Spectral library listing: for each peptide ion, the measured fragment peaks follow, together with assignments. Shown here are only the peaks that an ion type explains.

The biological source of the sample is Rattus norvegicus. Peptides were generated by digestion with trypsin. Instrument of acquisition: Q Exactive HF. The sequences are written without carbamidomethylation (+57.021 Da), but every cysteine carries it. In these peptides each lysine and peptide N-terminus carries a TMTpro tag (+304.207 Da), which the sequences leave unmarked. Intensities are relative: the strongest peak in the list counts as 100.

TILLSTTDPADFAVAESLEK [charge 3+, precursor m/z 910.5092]
120.081 7 imm(F)
141.102 3 internal PA-CO
143.118 2 internal AV-CO
169.097 4 internal PA
171.113 3 internal AV
201.087 2 internal AE
219.113 2 internal FA
235.108 1 internal DF-CO
263.102 2 internal DF
270.108 1 internal AES-H2O
284.124 42 internal DPA
288.119 1 internal AES
300.119 2 internal TTD-H2O
305.214 4 whole tag
318.129 2 internal TTD
334.140 3 internal ADF
399.151 9 internal DPAD
405.160 3 internal STTD
406.262 5 b1
431.193 8 internal PADF
451.320 30 y1
502.230 9 internal PADFA
519.346 10 b2
562.352 6 y2-H2O
580.362 46 y2
601.298 2 internal PADFAV
604.435 1 a3
632.430 29 b3
693.447 19 y3
717.518 1 a4
745.514 48 b4
762.468 3 y4-H2O
780.478 29 y4
814.535 9 b5-H2O
832.546 22 b5
891.510 5 y5-H2O
915.583 15 b6-H2O
933.594 9 b6
962.548 3 y6-H2O
980.558 30 y6
1016.631 16 b7-H2O
1034.642 12 b7
1061.617 2 y7-H2O
1079.627 11 y7
1131.657 13 b8-H2O
1149.668 100 b8
1228.710 1 b9-H2O
1246.722 6 b9
1297.734 2 y9
1299.748 2 b10-H2O
1317.759 7 b10
1412.762 1 y10
1414.775 10 b11-H2O
1432.786 14 b11
1561.842 5 b12-H2O
1579.853 30 b12
1632.879 5 b13-H2O
1650.891 22 b13
1749.957 3 b14
ID confidence: 99%